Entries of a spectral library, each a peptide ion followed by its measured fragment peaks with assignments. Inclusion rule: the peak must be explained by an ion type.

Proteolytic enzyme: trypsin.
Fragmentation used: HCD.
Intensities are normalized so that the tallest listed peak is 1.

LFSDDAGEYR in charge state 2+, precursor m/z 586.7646
[
#1 158.092 (0.060) [y1-NH3]
#2 175.119 (0.202) [y1]
#3 233.164 (0.498) [a2]
#4 261.161 (0.079) [b2]
#5 338.181 (0.156) [y2]
#6 524.244 (0.078) [y4]
#7 595.283 (0.457) [y5]
#8 710.310 (0.211) [y6]
#9 825.341 (0.171) [y7]
#10 912.363 (1.000) [y8]
#11 1059.438 (0.191) [y9]
]
Confidence: 0.99

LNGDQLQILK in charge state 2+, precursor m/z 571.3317
[
#1 147.113 (0.549) [y1]
#2 200.140 (0.225) [a2]
#3 211.107 (0.366) [b2-NH3]
#4 228.134 (0.412) [b2]
#5 242.150 (0.196) [internal-QL]
#6 260.196 (0.455) [y2]
#7 301.114 (0.190) [internal-GDQ]
#8 373.280 (0.311) [y3]
#9 383.156 (0.139) [b4-NH3]
#10 414.198 (0.165) [internal-GDQL]
#11 484.312 (0.174) [y4-NH3]
#12 501.340 (0.338) [y4]
#13 511.215 (0.182) [b5-NH3]
#14 528.234 (0.200) [b5]
#15 614.423 (0.388) [y5]
#16 725.459 (0.195) [y6-NH3]
#17 742.479 (0.394) [y6]
#18 752.361 (0.161) [b7-NH3]
#19 857.506 (0.154) [y7]
#20 858.508 (0.154) [y7 13C]
#21 914.527 (1.000) [y8]
#22 1011.552 (0.256) [y9-NH3]
#23 1028.570 (0.552) [y9]
]
Confidence: 0.99

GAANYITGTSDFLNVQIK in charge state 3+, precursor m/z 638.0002
[
#1 147.113 (0.342) [y1]
#2 159.076 (0.129) [internal-TG]
#3 186.087 (0.203) [internal-AN]
#4 200.103 (0.141) [b3]
#5 214.119 (0.190) [internal-NV]
#6 228.135 (0.258) [internal-LN]
#7 250.118 (0.175) [internal-NY-CO]
#8 260.197 (0.264) [y2]
#9 278.114 (0.132) [internal-NY]
#10 314.145 (0.153) [b4]
#11 327.202 (0.111) [internal-LNV]
#12 342.176 (0.226) [internal-NVQ]
#13 349.150 (0.211) [internal-ANY]
#14 370.243 (0.200) [y3-H2O]
#15 371.228 (0.277) [y3-NH3]
#16 388.256 (0.282) [y3]
#17 449.214 (0.090) [a5]
#18 455.262 (0.112) [internal-LNVQ]
#19 460.183 (0.208) [b5-NH3]
#20 477.211 (0.213) [b5]
#21 487.324 (0.386) [y4]
#22 573.268 (0.176) [b6-NH3]
#23 584.343 (0.103) [y5-NH3]
#24 601.366 (1.000) [y5]
#25 674.313 (0.180) [b7-NH3]
#26 714.451 (0.865) [y6]
#27 861.521 (0.449) [y7]
#28 1063.580 (0.205) [y9]
#29 1221.649 (0.109) [y11]
]
Confidence: 0.99